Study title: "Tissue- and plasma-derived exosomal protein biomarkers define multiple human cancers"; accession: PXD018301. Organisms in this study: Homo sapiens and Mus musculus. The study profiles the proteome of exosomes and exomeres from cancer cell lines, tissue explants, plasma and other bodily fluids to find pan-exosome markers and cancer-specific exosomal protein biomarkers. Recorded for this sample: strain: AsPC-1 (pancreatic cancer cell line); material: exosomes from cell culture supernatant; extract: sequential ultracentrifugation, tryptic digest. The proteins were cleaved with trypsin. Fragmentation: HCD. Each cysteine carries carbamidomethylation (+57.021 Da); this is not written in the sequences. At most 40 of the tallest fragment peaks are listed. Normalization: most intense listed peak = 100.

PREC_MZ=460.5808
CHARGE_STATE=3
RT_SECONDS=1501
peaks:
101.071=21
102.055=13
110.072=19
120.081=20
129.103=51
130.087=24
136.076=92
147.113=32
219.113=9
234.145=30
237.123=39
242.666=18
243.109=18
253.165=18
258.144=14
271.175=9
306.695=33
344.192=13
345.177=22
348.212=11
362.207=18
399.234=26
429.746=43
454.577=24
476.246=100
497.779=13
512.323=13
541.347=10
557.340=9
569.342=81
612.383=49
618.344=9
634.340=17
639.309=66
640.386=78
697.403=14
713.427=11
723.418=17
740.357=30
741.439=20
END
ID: LRELGATYNQSK (prob. 99%)
Formula: C59H98N18O20
Explained intensity: 73%
Cleavages seen: 9 of 11
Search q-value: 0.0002
Stretches of unproven order: L1-E3
Fragment assignments: 101.071 = imm(Q) | 102.055 = imm(E) | 129.103 = y1-18 | 130.087 = y1-17 | 136.076 = imm(Y) | 147.113 = y1 | 234.145 = y2 | 243.109 = int(NQ) | 253.165 = b2-17 | 344.192 = y3-18 | 345.177 = y3-17 | 362.207 = y3 | 399.234 = b3 | 454.577 = precursor-18^3 | 476.246 = y4 | 512.323 = b4 | 541.347 = a5 | 569.342 = b5 | 612.383 = a6 | 639.309 = y5 | 640.386 = b6 | 723.418 = b7-18 | 740.357 = y6